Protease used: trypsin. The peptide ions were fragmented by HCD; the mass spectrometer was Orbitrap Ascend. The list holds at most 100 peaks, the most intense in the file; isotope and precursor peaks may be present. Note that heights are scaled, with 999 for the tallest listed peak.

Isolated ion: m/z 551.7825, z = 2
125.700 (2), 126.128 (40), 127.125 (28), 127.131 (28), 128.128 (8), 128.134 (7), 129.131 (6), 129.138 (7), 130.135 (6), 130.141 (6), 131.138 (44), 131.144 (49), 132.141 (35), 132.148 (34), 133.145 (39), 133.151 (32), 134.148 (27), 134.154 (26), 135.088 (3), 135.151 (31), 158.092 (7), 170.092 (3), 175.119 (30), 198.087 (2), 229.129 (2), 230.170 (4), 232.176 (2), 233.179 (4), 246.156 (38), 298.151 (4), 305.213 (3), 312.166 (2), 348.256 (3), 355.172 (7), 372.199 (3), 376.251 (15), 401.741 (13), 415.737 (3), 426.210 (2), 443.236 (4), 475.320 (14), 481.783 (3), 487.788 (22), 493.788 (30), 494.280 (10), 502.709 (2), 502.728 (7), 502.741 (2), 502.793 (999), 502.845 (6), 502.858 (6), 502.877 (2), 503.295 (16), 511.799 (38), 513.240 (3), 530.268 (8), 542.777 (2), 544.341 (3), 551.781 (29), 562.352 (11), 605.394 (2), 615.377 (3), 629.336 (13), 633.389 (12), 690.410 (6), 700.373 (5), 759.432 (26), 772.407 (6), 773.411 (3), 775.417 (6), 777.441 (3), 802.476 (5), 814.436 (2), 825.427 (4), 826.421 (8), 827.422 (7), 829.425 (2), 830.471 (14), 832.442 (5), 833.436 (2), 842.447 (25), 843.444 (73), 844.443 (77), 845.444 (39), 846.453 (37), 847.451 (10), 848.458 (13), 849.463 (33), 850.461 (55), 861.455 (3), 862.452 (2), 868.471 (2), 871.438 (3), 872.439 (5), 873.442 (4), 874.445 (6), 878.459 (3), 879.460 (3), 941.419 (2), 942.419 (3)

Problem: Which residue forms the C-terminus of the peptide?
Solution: Arginine [R].

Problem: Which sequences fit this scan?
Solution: [+304.2071]-AVSAGS[+79.9663]AR (99%)

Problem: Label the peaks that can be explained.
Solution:
m/z 175.12: y1
m/z 246.16: y2
m/z 376.25: b1
m/z 475.32: b2
m/z 562.35: b3
m/z 633.39: b4
m/z 690.41: b5
m/z 158.09: y1-NH3
m/z 229.13: y2-NH3
m/z 372.20: y4-H3PO4
m/z 443.24: y5-H3PO4
m/z 530.27: y6-H3PO4
m/z 629.34: y7-H3PO4
m/z 544.34: b3-H2O
m/z 615.38: b4-H2O
m/z 759.43: b6-H3PO4
m/z 830.47: b7-H3PO4
m/z 348.26: a1
m/z 605.39: a4
m/z 502.79: prec-H3PO4 2+
m/z 542.78: prec-H2O 2+
m/z 551.78: prec 2+
m/z 305.21: cleaved tag
m/z 126.13: reporter ion
m/z 127.13: reporter ion
m/z 127.13: reporter ion
m/z 128.13: reporter ion
m/z 128.13: reporter ion
m/z 129.13: reporter ion
m/z 129.14: reporter ion
m/z 130.14: reporter ion
m/z 130.14: reporter ion
m/z 131.14: reporter ion
m/z 131.14: reporter ion
m/z 132.14: reporter ion
m/z 132.15: reporter ion
m/z 133.15: reporter ion
m/z 133.15: reporter ion
m/z 134.15: reporter ion
m/z 134.15: reporter ion
m/z 135.15: reporter ion

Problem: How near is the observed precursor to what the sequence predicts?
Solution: Error in ppm: 0.0 (calculated m/z 551.7825).

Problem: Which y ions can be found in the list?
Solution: y1 and y2.